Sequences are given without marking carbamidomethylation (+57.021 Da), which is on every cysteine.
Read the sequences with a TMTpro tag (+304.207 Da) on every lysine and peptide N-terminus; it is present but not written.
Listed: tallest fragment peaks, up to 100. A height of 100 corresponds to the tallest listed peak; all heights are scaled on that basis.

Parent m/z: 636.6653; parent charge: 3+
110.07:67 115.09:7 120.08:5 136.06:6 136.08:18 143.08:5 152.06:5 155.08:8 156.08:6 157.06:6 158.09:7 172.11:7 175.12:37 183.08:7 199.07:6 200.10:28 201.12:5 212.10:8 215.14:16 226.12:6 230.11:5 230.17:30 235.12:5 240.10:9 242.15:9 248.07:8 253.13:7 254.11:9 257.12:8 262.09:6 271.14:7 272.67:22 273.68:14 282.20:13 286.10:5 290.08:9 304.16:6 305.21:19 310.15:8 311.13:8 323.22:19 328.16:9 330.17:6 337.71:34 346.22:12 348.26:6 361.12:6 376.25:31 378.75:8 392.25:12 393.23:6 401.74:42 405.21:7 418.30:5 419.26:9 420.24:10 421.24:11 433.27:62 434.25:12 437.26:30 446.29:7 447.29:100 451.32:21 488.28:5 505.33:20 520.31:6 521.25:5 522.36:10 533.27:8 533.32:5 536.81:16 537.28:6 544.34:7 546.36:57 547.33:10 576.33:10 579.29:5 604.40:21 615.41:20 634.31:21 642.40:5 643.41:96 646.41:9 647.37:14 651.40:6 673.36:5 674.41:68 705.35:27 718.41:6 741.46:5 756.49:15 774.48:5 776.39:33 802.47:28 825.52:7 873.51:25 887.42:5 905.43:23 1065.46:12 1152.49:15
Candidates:
1. AAPVLSCEAATQTER	0.99
Precursor error: -0.1 ppm
Explained intensity: 32%
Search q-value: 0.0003
Organism: Homo sapiens
Measured neutral mass: 1906.974 Da
Peak labels: 447.29 is b2, 643.41 is b4, 175.12 is y1, 776.39 is y7, 376.25 is b1, 705.35 is y6, 905.43 is y8, 634.31 is y5, 615.41 is a4, 305.21 is whole tag, 1152.49 is y10, 756.49 is b5, 1065.46 is y9, 533.27 is y4, 405.21 is y3, 158.09 is y1-NH3, 825.52 is b6-H2O, 544.34 is b3, 361.12 is int(CEA), 304.16 is y2, 348.26 is a1, 887.42 is y8-H2O

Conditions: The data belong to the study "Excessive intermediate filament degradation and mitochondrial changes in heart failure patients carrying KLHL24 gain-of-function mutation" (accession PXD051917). The sample is from Homo sapiens. The digest was prepared with trypsin. Spectra from Orbitrap Exploris 480, fragmentation method HCD.